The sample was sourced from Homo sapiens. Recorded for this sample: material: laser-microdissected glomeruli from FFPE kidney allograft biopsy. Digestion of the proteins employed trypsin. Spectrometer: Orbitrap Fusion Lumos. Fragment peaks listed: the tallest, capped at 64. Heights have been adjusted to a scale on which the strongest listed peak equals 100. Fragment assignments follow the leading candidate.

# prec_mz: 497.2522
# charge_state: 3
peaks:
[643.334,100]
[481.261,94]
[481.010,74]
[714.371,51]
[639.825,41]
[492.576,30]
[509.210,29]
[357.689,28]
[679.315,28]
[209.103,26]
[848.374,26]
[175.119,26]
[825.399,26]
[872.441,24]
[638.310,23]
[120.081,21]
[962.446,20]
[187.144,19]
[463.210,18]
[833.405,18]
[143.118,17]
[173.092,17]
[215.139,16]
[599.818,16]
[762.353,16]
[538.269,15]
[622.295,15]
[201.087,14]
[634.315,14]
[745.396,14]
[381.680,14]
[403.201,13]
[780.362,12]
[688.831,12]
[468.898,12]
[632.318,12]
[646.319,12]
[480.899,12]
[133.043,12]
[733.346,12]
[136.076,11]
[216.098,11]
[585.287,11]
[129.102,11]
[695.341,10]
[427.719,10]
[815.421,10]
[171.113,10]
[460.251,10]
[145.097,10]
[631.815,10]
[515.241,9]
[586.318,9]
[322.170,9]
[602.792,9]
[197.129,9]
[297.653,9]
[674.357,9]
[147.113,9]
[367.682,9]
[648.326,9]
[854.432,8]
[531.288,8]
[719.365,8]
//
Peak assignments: Imm-C(cam) (133.043), y1 (175.119), a2 (187.144), b2-H2O (197.129), b2 (215.139), y3 (463.210), y8++ (538.269), b10-H2O++ (585.287), y9++ (602.792), y10++ (638.310), y4 (648.326), y11++ (688.831), y5 (719.365), b8-NH3 (825.399), y6 (833.405), y7 (962.446)
Assignment: LTAEIENAK[Carbamidomethyl]C[Carbamidomethyl]QR, probability 0.90
Mods: carbamidomethylation on K9 and carbamidomethylation on C10
Elemental formula: C60H104N20O22S
Matched intensity: 20%
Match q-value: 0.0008
Source protein: Keratin, type II cuticular Hb5 (KRT85, P78386)
Position in protein: 349-360
Taxon: Homo sapiens
Observed mass: 1488.735 Da
Residues whose order the peaks leave open: C10-Q11